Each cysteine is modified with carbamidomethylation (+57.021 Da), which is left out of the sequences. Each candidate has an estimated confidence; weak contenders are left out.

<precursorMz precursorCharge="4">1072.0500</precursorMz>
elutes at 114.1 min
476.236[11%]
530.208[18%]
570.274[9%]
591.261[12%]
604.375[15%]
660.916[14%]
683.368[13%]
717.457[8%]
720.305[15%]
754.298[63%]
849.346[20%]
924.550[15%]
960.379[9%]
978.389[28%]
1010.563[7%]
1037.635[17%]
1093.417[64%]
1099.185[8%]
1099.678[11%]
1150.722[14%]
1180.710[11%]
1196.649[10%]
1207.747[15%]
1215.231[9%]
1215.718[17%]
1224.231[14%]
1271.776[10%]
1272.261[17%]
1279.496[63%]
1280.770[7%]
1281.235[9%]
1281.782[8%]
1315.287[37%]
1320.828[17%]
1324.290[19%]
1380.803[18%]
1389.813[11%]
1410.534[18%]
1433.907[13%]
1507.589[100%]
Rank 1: AIVDGNLKLILGLIWTLILHYSISMPMWDEEEDEEAK (confident, 99%)
Modified residues: none; Formula: C196H306N44O59S2; Matched intensity: 93%; Backbone bonds with an ion: 21 of 36; Source protein: Filamin-A (FLNA, P21333); Location: 128-164; Species: Homo sapiens; Measured neutral mass: 4284.171 Da; Order taken from the database: A1-L7, K8-L9, W15-H20, E34-K37
Peak labels: 476.24 [y4] | 591.26 [y5] | 720.31 [y6] | 849.35 [y7] | 978.39 [y8] | 1093.42 [y9] | 1279.50 [y10] | 1410.53 [y11] | 1507.59 [y12] | 754.30 [y12++] | 683.37 [b7] | 924.55 [b9] | 1037.64 [b10] | 1150.72 [b11] | 1207.75 [b12] | 604.38 [b12++] | 1320.83 [b13] | 660.92 [b13++] | 1433.91 [b14] | 717.46 [b14++] | 1099.19 [b20++] | 1180.71 [b21++] | 1224.23 [b22++] | 1280.77 [b23++] | 1324.29 [b24++] | 1389.81 [b25++] | 960.38 [y8-H2O] | 1215.23 [b22-H2O++] | 1215.72 [b22-NH3++] | 1272.26 [b23-NH3++] | 1315.29 [b24-H2O++] | 1380.80 [b25-H2O++] | 530.21 [int PMWD] | 1099.68 [b20++ isotope]

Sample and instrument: This one is from Homo sapiens. Conditions of this sample: material: lung tissue; clinical group: lung adenocarcinoma tumor; method: nanoLC-MS/MS, Q Exactive Plus, data-dependent, label-free. The peptides come from proteins digested with trypsin. MS2 fragmentation method: HCD.